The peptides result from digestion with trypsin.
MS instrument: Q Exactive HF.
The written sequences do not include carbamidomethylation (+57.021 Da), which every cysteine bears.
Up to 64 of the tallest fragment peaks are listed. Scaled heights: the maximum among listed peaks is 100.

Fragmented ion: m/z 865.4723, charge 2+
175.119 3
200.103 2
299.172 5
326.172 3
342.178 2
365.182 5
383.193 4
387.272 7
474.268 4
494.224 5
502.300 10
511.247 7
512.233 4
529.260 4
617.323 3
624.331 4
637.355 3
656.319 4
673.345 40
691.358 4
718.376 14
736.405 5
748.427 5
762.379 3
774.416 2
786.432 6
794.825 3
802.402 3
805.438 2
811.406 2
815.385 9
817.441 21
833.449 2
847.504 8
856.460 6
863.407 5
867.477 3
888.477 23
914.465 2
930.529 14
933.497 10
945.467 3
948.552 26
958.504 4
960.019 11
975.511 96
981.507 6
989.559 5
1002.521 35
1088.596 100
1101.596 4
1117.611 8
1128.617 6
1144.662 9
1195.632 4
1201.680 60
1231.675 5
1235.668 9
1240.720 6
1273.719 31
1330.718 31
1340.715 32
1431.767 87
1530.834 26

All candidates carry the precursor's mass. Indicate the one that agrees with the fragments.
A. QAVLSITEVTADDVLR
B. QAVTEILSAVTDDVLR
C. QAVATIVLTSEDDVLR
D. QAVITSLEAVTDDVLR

B, which is QAVTEILSAVTDDVLR. Number of matched b and y ions: 10 for A, 16 for B, 8 for C and 11 for D.

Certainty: confident
Matched peaks: y(10) at 1088.596, y(9) at 975.511, y(13) at 1431.767, y(11) at 1201.680, y(12) at 1330.718, y(14) at 1530.834, y(8) at 888.477, y(7) at 817.441, y(6) at 718.376, y(4) at 502.300, y(3) at 387.272, b(5)-H2O at 511.247, p-H2O^2 at 856.460, b(3) at 299.172, b(4)-NH3 at 383.193, b(5)-NH3 at 512.233, b(6)-H2O at 624.331, b(5) at 529.260, y(1) at 175.119, y(5) at 617.323, b(2) at 200.103